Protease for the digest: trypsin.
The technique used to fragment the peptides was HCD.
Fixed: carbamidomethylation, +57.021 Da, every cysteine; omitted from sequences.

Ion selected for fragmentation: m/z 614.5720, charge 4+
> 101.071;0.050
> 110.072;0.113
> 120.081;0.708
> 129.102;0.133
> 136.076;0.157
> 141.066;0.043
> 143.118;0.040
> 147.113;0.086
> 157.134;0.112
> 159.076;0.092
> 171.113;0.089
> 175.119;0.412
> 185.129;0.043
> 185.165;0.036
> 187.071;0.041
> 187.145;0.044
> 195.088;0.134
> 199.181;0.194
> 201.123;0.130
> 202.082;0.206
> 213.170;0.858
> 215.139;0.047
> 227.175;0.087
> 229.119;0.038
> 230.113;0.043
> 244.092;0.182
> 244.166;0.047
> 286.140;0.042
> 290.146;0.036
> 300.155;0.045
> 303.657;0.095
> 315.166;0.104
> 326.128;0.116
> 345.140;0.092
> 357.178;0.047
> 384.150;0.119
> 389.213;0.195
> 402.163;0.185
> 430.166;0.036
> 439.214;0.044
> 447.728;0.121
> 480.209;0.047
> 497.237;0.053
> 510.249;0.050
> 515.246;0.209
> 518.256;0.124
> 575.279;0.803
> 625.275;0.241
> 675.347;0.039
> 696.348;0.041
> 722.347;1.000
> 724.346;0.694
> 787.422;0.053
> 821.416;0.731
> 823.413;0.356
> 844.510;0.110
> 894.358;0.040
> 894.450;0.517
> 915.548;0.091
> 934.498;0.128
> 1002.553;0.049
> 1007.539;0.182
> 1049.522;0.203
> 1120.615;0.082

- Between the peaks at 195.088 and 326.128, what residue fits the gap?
  Gap 131.040: methionine (M), residue mass 131.040.

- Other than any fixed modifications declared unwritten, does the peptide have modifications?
  No.

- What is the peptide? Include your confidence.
  GHMLADVVAIIGTQDIVFGEVDR (confident)

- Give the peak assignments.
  {"y6": 722.347, "y5": 575.279, "y7": 821.416, "Imm-F": 120.081, "b7": 724.346, "b9": 894.450, "y1": 175.119, "b8": 823.413, "b6": 625.275, "y9": 1049.522, "y3": 389.213, "int. II-CO": 199.181, "int. GTQD": 402.163, "int. QD": 244.092, "b10": 1007.539, "b2": 195.088, "int. DI-CO": 201.123, "y8": 934.498, "y4": 518.256, "b9++": 447.728, "b3": 326.128, "Imm-H": 110.072, "int. LA-CO": 157.134, "int. GT": 159.076, "int. TQD": 345.140, "int. VA": 171.113, "int. II": 227.175, "b11": 1120.615, "b5": 510.249, "Imm-Q": 101.071, "int. QDI": 357.178, "int. LAD": 300.155, "b4": 439.214, "int. GT-H2O": 141.066, "int. TQ": 230.113, "int. LA": 185.129, "int. ADV": 286.140, "int. AD": 187.071, "a7": 696.348, "int. VA-CO": 143.118, "int. DI": 229.119, "y2": 290.146}